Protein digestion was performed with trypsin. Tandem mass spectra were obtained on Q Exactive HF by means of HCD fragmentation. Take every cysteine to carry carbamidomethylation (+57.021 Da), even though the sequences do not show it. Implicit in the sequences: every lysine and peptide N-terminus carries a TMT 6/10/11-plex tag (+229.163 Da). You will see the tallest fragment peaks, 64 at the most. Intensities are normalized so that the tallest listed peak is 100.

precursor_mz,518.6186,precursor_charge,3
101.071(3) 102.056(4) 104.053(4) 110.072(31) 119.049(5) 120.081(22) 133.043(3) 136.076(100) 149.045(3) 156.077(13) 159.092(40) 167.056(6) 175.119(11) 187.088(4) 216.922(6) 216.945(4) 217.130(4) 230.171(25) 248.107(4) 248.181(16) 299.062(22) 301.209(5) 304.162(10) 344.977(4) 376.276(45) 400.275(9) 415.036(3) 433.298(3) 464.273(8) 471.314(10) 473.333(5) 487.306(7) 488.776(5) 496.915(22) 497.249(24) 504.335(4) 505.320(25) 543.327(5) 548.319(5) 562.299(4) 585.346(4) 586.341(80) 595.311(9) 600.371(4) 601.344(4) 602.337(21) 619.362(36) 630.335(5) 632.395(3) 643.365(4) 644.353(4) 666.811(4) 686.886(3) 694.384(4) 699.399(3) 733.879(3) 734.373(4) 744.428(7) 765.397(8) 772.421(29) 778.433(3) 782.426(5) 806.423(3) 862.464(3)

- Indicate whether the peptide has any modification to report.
  No modifications to list.

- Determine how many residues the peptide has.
  The peptide has 9 residues.

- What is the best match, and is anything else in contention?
  AVADWYNEK [99%]

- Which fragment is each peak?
  102.056 [E immonium]; 136.076 [Y immonium]; 159.092 [W immonium]; 230.171 [whole tag]; 301.209 [b1]; 376.276 [y1]; 400.275 [b2]; 471.314 [b3]; 487.306 [y2-H2O]; 505.320 [y2]; 586.341 [b4]; 602.337 [y3-NH3]; 619.362 [y3]; 744.428 [a5]; 765.397 [y4-NH3]; 772.421 [b5]; 782.426 [y4]

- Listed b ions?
  b1, b2, b3, b4 and b5.

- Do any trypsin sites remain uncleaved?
  No.